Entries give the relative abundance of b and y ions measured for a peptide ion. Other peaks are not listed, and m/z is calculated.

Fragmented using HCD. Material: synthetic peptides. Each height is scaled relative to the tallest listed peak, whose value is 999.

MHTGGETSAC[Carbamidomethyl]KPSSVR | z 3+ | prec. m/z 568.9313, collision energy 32
175.119 80 y1+
269.107 769 b2+
273.156 60 y5++
337.203 30 y6++
361.219 20 y3+
370.154 90 b3+
417.219 50 y7++
448.251 50 y4+
452.737 30 y8++
496.253 40 y9++
545.304 999 y5+
546.777 130 y10++
611.298 30 y11++
613.240 30 b6+
639.809 70 y12++
668.320 370 y13++
673.399 150 y6+
714.288 20 b7+
718.844 959 y14++
787.373 120 y15++
801.320 30 b8+
833.430 180 y7+
872.357 40 b9+
904.467 90 y8+
991.499 90 y9+
1032.387 60 b10+
1092.547 60 y10+
1278.611 10 y12+
1335.632 10 y13+

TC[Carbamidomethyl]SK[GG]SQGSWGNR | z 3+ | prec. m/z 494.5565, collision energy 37
175.119 250 y1+
262.086 310 b2+
289.162 50 y2+
346.183 819 y3+
532.263 749 y4+
619.295 470 y5+
676.316 999 y6+
804.375 200 y7+
891.407 569 y8+

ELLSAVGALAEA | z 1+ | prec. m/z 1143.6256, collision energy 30
243.134 529 b2+
290.135 129 y3+
356.218 400 b3+
443.250 165 b4+
514.287 517 b5+
613.356 317 b6+
670.377 376 b7+
741.414 999 b8+
854.498 188 b9+
925.535 118 b10+

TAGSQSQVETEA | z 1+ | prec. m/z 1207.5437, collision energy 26
445.204 140 b5+
660.295 490 b7+
676.315 120 y6+
759.363 999 b8+
763.347 140 y7+
888.406 480 b9+
989.453 280 b10+
1035.459 150 y10+
1118.496 440 b11+

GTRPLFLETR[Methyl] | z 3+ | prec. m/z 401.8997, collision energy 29
158.092 40 b3++
159.076 20 b2+
189.135 190 y1+
263.161 30 b5++
266.658 50 y4++
290.182 649 y2+
315.178 180 b3+
336.695 70 b6++
412.230 30 b4+
419.225 999 y3+
523.311 70 y8++
525.314 769 b5+
532.309 729 y4+
573.835 20 y9++
672.383 749 b6+
679.377 110 y5+
785.467 50 b7+

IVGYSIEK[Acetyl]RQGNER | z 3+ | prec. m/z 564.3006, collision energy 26
213.160 70 b2+
270.181 10 b3+
465.249 20 y7++
586.313 20 y9++
629.829 90 y10++
711.360 40 y11++
739.871 999 y12++
789.405 170 y13++